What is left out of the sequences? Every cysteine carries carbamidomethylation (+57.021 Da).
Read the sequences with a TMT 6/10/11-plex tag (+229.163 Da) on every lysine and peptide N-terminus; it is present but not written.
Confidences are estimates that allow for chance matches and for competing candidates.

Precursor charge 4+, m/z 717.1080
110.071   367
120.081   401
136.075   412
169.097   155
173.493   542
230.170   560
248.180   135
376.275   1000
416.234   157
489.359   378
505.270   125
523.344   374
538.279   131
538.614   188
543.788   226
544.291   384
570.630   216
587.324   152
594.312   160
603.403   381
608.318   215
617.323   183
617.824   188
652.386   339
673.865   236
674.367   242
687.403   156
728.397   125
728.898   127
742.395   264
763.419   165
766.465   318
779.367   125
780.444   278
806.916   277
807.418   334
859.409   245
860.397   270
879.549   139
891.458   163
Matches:
1) ADGANSNVFSM(+15.99)FEQTQIQEFK - 90%
Formula: C120[13C]8H195N29[15N]2O41S
Mass error: -1.0 ppm
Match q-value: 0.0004
Organism: Sus scrofa
Observed mass: 2864.403 Da
Peak assignments:
  120.081 Imm-F
  230.170 tag ion
  376.275 y(1)
  416.234 b(2)
  523.344 y(2)
  544.291 b(4)
  652.386 y(3)
  763.419 y(4)-17
  780.444 y(4)
  859.409 b(7)

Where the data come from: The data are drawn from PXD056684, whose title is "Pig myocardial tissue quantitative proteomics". Sample: Sus scrofa domesticus. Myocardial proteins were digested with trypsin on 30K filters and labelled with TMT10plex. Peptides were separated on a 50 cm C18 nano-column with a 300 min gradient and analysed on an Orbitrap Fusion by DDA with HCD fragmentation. Sample conditions: strain: Large White; material: myocardial tissue. The protease here was trypsin. Fragmentation: HCD; instrument: Orbitrap Fusion.